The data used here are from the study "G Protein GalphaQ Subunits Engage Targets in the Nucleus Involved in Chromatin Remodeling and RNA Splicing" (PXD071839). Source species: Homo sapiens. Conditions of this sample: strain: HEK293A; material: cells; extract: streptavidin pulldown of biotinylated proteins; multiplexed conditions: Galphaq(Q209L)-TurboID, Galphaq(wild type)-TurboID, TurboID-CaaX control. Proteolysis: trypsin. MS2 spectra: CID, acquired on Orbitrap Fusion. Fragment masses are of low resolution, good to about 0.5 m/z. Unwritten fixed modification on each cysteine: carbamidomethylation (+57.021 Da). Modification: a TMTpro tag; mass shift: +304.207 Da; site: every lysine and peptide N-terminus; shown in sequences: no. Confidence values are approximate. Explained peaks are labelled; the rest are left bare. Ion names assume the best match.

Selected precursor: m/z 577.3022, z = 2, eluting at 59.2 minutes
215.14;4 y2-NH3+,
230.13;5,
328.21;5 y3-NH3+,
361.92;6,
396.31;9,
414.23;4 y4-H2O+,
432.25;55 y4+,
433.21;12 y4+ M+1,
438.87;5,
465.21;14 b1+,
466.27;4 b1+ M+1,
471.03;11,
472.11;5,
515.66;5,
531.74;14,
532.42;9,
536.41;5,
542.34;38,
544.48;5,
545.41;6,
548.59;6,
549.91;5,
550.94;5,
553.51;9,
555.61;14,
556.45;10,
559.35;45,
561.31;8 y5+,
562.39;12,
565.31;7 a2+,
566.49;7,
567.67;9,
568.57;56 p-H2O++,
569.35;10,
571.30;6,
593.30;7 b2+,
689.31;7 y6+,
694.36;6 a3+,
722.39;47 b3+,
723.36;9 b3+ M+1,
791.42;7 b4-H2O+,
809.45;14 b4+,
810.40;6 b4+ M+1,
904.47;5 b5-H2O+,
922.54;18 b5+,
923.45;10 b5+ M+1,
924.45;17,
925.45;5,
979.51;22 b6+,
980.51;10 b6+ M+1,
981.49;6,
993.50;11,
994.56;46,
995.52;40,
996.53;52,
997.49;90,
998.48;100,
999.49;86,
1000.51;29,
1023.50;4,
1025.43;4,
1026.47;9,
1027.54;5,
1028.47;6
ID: CQESLGR - 0.99
Modified residues: only the fixed ones
Monoisotopic mass: 1152.5882 Da
Intensity explained: 30%
Cleavages seen: 6 of 6
Measured neutral mass: 1152.590 Da
Stretches of unproven order: none